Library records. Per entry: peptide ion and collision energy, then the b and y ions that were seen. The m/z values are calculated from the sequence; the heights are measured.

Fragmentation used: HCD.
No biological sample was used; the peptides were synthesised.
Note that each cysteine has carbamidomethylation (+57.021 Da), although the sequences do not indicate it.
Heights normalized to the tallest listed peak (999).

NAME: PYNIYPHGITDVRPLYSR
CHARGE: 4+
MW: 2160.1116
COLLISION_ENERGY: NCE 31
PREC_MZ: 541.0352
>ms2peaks
445.764 / 999 (y7++)
755.910 / 460 (y13++)
638.854 / 270 (y11++)
707.383 / 130 (y12++)
837.442 / 120 (y14++)
635.351 / 100 (y5+)
375.166 / 90 (b3+)
261.123 / 80 (b2+)
471.925 / 70 (y12+++)
504.276 / 70 (y13+++)
634.339 / 60 (y16+++)
488.250 / 50 (b4+)
688.694 / 50 (y17+++)
558.630 / 40 (y14+++)
636.306 / 40 (b11++)
471.727 / 30 (b8++)
553.801 / 30 (y9++)
610.343 / 30 (y10++)
651.314 / 30 (b5+)
893.984 / 30 (y15++)
175.119 / 20 (y1+)
443.216 / 20 (b7++)
748.366 / 20 (b6+)
890.521 / 20 (y7+)

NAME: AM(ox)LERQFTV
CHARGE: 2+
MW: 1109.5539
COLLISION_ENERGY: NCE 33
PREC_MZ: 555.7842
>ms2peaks
892.489 / 999 (y7+)
219.080 / 280 (b2+)
219.134 / 260 (y2+)
779.405 / 260 (y6+)
745.366 / 210 (b6+)
650.362 / 130 (y5+)
118.086 / 110 (y1+)
373.187 / 80 (b6++)
993.482 / 80 (b8+)
617.308 / 70 (b5+)
332.164 / 50 (b3+)
446.721 / 40 (b7++)
497.245 / 30 (b8++)

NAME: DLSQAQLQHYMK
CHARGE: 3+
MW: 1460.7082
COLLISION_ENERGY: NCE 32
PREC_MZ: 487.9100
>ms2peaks
1018.514 / 999 (y8+)
229.118 / 878 (b2+)
578.276 / 864 (y4+)
147.113 / 797 (y1+)
819.418 / 783 (y6+)
617.306 / 702 (y10++)
441.217 / 540 (y3+)
509.761 / 500 (y8++)
278.153 / 432 (y2+)
706.334 / 364 (y5+)
947.477 / 364 (y7+)
410.213 / 108 (y6++)

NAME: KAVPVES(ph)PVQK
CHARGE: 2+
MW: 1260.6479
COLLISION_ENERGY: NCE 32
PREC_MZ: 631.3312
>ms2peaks
963.455 / 999 (y8+)
299.208 / 709 (b3+)
471.293 / 360 (y4+)
147.113 / 200 (y1+)
482.231 / 190 (y8++)
200.139 / 160 (b2+)
1062.523 / 110 (y9+)
275.171 / 100 (y2+)
1133.560 / 90 (y10+)
531.765 / 80 (y9++)
495.329 / 70 (b5+)
638.291 / 70 (y5+)
987.491 / 70 (b9+)
1115.550 / 60 (b10+)
624.372 / 50 (b6+)
767.333 / 50 (y6+)

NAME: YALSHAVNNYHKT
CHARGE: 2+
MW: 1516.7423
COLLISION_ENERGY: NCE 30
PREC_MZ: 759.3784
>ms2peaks
699.849 / 999 (b12++)
235.108 / 531 (b2+)
946.474 / 468 (y8+)
248.160 / 437 (y2+)
385.219 / 375 (y3+)
642.328 / 343 (y11++)
1133.537 / 343 (b10+)
542.270 / 312 (y9++)
1083.533 / 312 (y9+)
585.786 / 281 (y10++)
643.320 / 281 (b6+)
1170.565 / 250 (y10+)
742.388 / 219 (b7+)
875.437 / 219 (y7+)
1270.596 / 219 (b11+)
572.283 / 156 (b5+)
635.802 / 156 (b11++)
776.369 / 156 (y6+)
970.474 / 125 (b9+)
348.192 / 94 (b3+)
435.224 / 94 (b4+)
662.326 / 94 (y5+)
677.847 / 94 (y12++)
856.431 / 94 (b8+)
1283.649 / 94 (y11+)
548.283 / 62 (y4+)

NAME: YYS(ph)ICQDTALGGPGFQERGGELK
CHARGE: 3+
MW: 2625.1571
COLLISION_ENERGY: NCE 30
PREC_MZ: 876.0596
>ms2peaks
1010.481 / 999 (y19++)
666.339 / 649 (y13++)
808.923 / 460 (y16++)
930.466 / 460 (y18++)
866.437 / 430 (y17++)
722.881 / 310 (y14++)
609.317 / 280 (y11++)
1067.023 / 240 (y20++)
1331.670 / 230 (y13+)
1150.522 / 220 (y21++)
637.828 / 210 (y12++)
260.197 / 200 (y2+)
327.134 / 200 (b2+)
758.399 / 170 (y15++)
494.132 / 150 (b3+)
147.113 / 120 (y1+)
1217.627 / 100 (y11+)
1274.649 / 90 (y12+)

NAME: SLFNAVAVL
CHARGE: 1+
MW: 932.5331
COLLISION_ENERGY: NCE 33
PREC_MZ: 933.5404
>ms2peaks
533.272 / 999 (b5+)
201.123 / 230 (b2+)
632.340 / 200 (b6+)
462.235 / 180 (b4+)
703.377 / 180 (b7+)
348.192 / 170 (b3+)
231.170 / 50 (y2+)
802.446 / 30 (b8+)

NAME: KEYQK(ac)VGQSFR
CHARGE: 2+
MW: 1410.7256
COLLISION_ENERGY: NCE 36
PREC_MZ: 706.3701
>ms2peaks
1154.595 / 999 (y9+)
594.299 / 899 (y5+)
693.368 / 829 (y6+)
863.473 / 789 (y7+)
1283.638 / 609 (y10+)
991.532 / 529 (y8+)
409.219 / 350 (y3+)
175.119 / 290 (y1+)
258.145 / 150 (b2+)
719.372 / 150 (b5+)
421.208 / 90 (b3+)
322.187 / 60 (y2+)
875.462 / 60 (b7+)
549.267 / 50 (b4+)
818.441 / 50 (b6+)
438.235 / 40 (b7++)
1003.521 / 20 (b8+)

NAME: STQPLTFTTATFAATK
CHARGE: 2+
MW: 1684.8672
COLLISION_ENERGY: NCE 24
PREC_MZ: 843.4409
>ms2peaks
1369.736 / 999 (y13+)
685.372 / 874 (y13++)
1058.552 / 437 (y10+)
911.483 / 375 (y9+)
1159.599 / 375 (y11+)
147.113 / 187 (y1+)
810.436 / 187 (y8+)
248.160 / 125 (y2+)
317.146 / 125 (b3+)
414.198 / 125 (b4+)
638.351 / 125 (y6+)
749.401 / 125 (y14++)
189.087 / 62 (b2+)
319.198 / 62 (y3+)
527.282 / 62 (b5+)
628.330 / 62 (b6+)
709.388 / 62 (y7+)
1272.683 / 62 (y12+)

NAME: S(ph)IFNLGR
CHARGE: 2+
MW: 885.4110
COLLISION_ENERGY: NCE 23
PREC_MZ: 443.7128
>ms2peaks
606.336 / 999 (y5+)
459.267 / 410 (y4+)
303.672 / 270 (y5++)
232.140 / 110 (y2+)
345.224 / 110 (y3+)
281.090 / 60 (b2+)
719.420 / 50 (y6+)
360.214 / 20 (y6++)
428.158 / 20 (b3+)
175.119 / 10 (y1+)
655.285 / 10 (b5+)